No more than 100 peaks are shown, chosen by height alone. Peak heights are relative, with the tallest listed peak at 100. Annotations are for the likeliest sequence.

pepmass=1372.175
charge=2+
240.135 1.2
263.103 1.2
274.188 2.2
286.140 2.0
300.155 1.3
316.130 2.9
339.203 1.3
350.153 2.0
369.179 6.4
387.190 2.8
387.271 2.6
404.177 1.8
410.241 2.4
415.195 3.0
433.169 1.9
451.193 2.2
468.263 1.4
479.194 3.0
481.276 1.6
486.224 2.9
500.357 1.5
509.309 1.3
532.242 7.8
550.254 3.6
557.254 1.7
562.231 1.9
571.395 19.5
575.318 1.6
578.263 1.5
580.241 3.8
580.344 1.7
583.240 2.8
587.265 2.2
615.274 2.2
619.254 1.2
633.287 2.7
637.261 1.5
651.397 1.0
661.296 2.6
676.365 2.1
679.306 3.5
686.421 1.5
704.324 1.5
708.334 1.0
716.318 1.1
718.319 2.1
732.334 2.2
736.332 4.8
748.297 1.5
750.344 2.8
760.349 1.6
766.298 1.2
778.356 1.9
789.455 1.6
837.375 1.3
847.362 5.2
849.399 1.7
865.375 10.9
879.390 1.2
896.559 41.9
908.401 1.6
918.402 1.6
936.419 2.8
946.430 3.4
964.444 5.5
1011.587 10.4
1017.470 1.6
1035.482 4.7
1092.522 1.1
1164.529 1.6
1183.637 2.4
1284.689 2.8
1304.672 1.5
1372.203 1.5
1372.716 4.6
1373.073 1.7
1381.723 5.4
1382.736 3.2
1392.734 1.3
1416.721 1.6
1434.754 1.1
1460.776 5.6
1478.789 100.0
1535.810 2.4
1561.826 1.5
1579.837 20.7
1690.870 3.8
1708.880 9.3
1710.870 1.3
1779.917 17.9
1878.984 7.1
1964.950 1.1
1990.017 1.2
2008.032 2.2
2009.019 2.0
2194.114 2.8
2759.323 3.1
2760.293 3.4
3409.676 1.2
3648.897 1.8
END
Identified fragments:
y(14): 1478.789
y(8): 896.559
y(15): 1579.837
y(5): 571.395
y(17): 1779.917
b(7): 865.375
y(9): 1011.587
y(16): 1708.880
b(5)-H2O: 532.242
y(18): 1878.984
b(4)-H2O: 369.179
y(14)-H2O: 1460.776
b(8): 964.444
b(7)-H2O: 847.362
b(6): 736.332
b(9): 1035.482
y(16)-H2O: 1690.870
TYWE internal: 580.241
b(5): 550.254
b(8)-H2O: 946.430
YWE internal: 479.194
WEV internal: 415.195
WE internal: 316.130
b(4): 387.190
PPTGDD internal: 583.240
y(20): 2194.114
y(12): 1284.689
y(3): 387.271
y(11): 1183.637
y(2): 274.188
y(19): 2008.032
b(6)-H2O: 718.319
y(19) iso1: 2009.019
YW internal: 350.153
b(3): 286.140
b(9)-H2O: 1017.470
b(10): 1164.529
y(6): 686.421
y(15)-H2O: 1561.826
y(4): 500.357
YWEV internal: 578.263
EVA internal: 300.155
a(7): 837.375
y(19)-H2O: 1990.017
a(6): 708.334
Hits: {"DAVTYWEVAETPPTGDDPLDALIVR": "secure, 99%"}
Formula: C123H187N29O42
Theoretical neutral mass: 2742.3388 Da
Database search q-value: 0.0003
From protein: Mycothiol-dependent maleylpyruvate isomerase metal-binding domain-containing protein (SRIMR7_37675, A0ABY3ZCN6)
Organism: Streptomyces rimosus
Observed mass: 2742.335 Da
Stretches of unproven order: D1-V3, G15-D16, P18-L19, V24-R25

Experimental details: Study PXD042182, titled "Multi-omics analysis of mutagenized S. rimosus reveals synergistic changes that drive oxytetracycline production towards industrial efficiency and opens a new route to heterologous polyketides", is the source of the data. The sample was prepared from Streptomyces rimosus subsp. rimosus. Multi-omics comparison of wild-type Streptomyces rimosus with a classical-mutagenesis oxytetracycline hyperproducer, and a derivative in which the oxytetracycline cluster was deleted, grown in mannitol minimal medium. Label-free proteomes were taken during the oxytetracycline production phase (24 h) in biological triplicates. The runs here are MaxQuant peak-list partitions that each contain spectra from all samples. Experimental condition: material: cells. Protease used: trypsin. MS used: Q Exactive HF. Fragments with a clear isotope pattern were recalculated as singly charged ions.